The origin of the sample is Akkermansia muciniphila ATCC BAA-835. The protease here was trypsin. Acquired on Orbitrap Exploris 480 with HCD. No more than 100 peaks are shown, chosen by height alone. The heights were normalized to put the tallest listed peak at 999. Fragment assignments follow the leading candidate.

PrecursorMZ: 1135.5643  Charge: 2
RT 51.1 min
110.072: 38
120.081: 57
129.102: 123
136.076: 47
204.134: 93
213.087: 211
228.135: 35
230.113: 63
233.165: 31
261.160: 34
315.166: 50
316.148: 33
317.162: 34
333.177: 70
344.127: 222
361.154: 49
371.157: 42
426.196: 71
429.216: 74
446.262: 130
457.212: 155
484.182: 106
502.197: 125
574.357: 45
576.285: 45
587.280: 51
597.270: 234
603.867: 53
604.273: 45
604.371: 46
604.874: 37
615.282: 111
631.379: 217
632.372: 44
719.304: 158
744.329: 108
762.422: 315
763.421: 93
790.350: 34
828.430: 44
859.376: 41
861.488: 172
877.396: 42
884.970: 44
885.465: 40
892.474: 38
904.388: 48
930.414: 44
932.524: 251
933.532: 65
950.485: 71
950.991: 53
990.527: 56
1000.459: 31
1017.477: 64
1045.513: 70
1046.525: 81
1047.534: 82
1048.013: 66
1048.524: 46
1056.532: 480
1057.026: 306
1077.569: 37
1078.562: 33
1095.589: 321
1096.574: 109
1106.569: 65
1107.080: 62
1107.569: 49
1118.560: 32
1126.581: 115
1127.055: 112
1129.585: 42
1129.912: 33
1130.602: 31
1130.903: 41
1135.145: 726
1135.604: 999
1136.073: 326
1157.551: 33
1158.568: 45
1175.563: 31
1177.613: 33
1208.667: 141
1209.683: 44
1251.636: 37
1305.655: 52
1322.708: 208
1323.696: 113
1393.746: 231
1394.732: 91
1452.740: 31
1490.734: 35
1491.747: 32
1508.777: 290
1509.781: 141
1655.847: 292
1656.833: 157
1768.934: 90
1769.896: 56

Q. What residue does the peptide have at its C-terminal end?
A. K (lysine).

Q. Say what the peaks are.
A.
m/z 204.134: y2 +GK
m/z 333.177: y3 +E
m/z 446.262: y4 +L
m/z 574.357: y5 +K
m/z 631.379: y6 +G
m/z 762.422: y7 +M
m/z 861.488: y8 +V
m/z 932.524: y9 +A
m/z 1095.589: y10 +Y
m/z 1208.667: y11 +L
m/z 1322.708: y12 +N
m/z 1393.746: y13 +A
m/z 1508.777: y14 +D
m/z 1655.847: y15 +F
m/z 828.430: y15^2
m/z 1768.934: y16 +L
m/z 884.970: y16^2
m/z 950.485: y17^2 +M
m/z 1056.532: y19^2 +PD
m/z 371.157: b4
m/z 502.197: b5 +M
m/z 615.282: b6 +L
m/z 129.102: y1-H2O
m/z 315.166: y3-H2O
m/z 316.148: y3-NH3
m/z 1077.569: y10-H2O
m/z 1047.534: y19-H2O^2
m/z 1048.013: y19-NH3^2
m/z 484.182: b5-H2O
m/z 597.270: b6-H2O
m/z 228.135: a3
m/z 1127.055: prec-NH3^2
m/z 213.087: internal-PD
m/z 233.165: internal-LF-CO
m/z 261.160: internal-LF
m/z 317.162: internal-MGK
m/z 344.127: internal-PDM
m/z 457.212: internal-PDML
m/z 719.304: internal-PDMLFD
m/z 120.081: immonium F
m/z 136.076: immonium Y
m/z 763.421: y7+i
m/z 885.465: y16^2+i
m/z 933.532: y9+i
m/z 950.991: y17^2+i
m/z 1057.026: y19^2+i
m/z 1509.781: y14+i

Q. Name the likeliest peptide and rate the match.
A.
  GTPDMLFDANLYAVMGKLEGK (confidence 0.99)

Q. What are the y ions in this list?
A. y2, y3, y4, y5, y6, y7, y8, y9, y10, y11, y12, y13, y14, y15, y16, y17 and y19.

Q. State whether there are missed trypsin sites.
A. The missed-cleavage count is 1, with no cut after K17.

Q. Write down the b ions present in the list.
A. b4, b5 and b6.

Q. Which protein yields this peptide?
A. Thioredoxin domain-containing protein (Amuc_1635, B2UM11), residues 344 to 364.